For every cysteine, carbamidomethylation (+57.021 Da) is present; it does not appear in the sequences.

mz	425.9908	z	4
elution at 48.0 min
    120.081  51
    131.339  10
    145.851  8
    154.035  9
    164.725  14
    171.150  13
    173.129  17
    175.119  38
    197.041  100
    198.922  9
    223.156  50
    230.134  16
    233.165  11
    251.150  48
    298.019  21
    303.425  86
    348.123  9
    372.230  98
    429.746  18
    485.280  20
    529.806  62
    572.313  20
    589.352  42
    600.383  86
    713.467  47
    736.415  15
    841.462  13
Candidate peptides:
1. TRLNSATVDLRTPTR, probability 0.90
PTMs: none | Formula: C70H125N25O24 | Calculated mass: 1699.9329 Da | Precursor mass error: +0.7 ppm | Intensity explained: 29% | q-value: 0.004 | Measured neutral mass: 1699.934 Da | Order not fixed by the main ion series: T1-N4, T7-V8, L10-T14
Ion assignments:
175.119,y1
372.230,y6++
429.746,y7++
485.280,b4
529.806,y9++
572.313,b5
841.462,y7-NH3

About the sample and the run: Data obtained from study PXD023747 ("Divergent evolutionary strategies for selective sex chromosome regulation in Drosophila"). The sample comes from Drosophila virilis. Conditions of this sample: treatment: FLAG pull-down of MSL2vir-FLAG; extract: anti-FLAG affinity purification, on-bead tryptic digest. Digestion: trypsin. Recorded with HCD fragmentation (instrument: Q Exactive HF).